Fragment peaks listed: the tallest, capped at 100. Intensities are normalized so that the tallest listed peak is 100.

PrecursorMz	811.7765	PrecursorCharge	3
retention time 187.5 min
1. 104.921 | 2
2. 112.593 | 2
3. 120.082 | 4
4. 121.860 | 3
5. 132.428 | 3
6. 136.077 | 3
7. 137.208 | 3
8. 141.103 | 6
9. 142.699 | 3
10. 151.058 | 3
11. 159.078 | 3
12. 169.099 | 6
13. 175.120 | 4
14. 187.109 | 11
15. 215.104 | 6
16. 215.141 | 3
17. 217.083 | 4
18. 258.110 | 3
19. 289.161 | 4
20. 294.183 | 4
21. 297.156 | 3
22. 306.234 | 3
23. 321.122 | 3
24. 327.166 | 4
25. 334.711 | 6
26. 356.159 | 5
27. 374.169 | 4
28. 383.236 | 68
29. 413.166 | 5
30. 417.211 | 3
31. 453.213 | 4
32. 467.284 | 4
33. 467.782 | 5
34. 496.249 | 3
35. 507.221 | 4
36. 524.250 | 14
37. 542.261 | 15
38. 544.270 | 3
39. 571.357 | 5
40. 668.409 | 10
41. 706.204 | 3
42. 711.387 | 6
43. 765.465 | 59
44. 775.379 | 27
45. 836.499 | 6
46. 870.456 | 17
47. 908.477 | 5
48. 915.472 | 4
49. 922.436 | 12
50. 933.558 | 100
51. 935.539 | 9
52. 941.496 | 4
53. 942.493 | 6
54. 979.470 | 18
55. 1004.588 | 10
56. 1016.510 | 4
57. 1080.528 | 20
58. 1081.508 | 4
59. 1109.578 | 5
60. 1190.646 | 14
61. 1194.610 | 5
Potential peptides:
#1 GASSASVPTLASTLGEAPAPPPLSVR 90%
Chemical formula: C106H177N29O36; Precursor error: +6.8 ppm; Cleavages seen: 10 of 25; Source protein: Immunoglobulin superfamily DCC subclass member 3 (IGDCC3, Q8IVU1); Species: Homo sapiens; Neutral mass: 2432.308 Da; Residues the ladder does not order: G1-A5, S6-A11, S12-L14, G15-E16, P22-V25
Peaks accounted for:
  141.103 int. AP-CO
  159.078 int. AS
  169.099 int. AP
  175.120 y1
  187.109 int. SV
  215.141 int. TL
  258.110 int. GEA
  334.711 y6²⁺
  356.159 b5-H2O
  374.169 b5
  383.236 y7²⁺
  467.284 y9²⁺
  467.782 y9²⁺ 13C
  542.261 b7-H2O
  571.357 y5
  668.409 y6
  765.465 y7
  836.499 y8
  933.558 y9
  942.493 b11
  1004.588 y10
  1190.646 y12

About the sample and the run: The sample originates from Homo sapiens. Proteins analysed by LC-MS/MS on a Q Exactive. Sample details: method: Q Exactive, LC-MS/MS. Digestion of the proteins employed trypsin. The data were collected using HCD fragmentation.